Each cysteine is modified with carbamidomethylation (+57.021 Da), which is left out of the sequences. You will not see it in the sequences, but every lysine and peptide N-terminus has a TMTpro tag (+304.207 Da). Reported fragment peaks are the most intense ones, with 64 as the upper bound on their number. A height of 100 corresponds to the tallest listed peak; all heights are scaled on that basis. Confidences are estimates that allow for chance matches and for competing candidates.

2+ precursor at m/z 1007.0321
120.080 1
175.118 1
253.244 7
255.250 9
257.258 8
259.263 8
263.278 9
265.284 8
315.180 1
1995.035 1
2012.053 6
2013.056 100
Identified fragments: y1 175.118, precursor 2013.056, immonium F 120.080
What it could be:
  SITAQSTFNDLQDLR, probability 60%
  something unlisted, probability 40%
Neutral mass: 2012.050 Da

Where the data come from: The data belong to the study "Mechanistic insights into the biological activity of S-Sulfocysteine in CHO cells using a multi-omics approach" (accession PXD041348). Origin (species): Cricetulus griseus. Recorded for this sample: run type: fraction series; strain: CHO-K1 GS; material: cells; extract: tryptic peptides, high pH reversed-phase fraction; fraction: fraction 3. Enzyme: trypsin. Spectra from timsTOF Pro.